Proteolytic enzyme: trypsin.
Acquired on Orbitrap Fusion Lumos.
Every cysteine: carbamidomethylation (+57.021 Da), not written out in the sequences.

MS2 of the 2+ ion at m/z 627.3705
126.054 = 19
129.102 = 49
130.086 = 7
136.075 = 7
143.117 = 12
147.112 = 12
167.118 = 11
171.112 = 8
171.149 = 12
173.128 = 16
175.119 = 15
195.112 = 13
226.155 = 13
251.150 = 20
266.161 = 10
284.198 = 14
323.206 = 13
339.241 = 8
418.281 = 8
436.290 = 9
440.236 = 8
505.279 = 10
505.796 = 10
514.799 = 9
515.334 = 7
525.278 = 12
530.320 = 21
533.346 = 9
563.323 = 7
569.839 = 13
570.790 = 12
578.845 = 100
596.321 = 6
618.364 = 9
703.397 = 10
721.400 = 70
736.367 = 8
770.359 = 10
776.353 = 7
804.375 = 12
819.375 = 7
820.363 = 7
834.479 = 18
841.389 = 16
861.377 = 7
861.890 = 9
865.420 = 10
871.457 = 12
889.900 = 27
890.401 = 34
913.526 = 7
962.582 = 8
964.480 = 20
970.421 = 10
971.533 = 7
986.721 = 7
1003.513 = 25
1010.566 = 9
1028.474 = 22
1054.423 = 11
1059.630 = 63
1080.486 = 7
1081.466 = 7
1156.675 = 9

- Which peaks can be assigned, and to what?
  578.845 y11^2; 721.400 y7; 1059.630 y10; 129.102 y1-H2O; 530.320 y10^2; 834.479 y8; 569.839 y11-H2O^2; 195.112 b2; 323.206 int. PPK; 525.278 y5; 147.112 y1; 167.118 a2; 703.397 y7-H2O; 266.161 y2-H2O; 618.364 parent-H2O^2; 436.290 int. PPKL; 1156.675 y11; 533.346 b5; 962.582 y9; 339.241 int. PKL; 515.334 b5-H2O; 130.086 y1-NH3

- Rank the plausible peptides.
  1) PPPKLPVGPSHK, probability 99%

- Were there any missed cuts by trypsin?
  1, namely after K4.

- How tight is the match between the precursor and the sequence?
  The calculated m/z comes out at 627.3719, for an error of -2.2 ppm.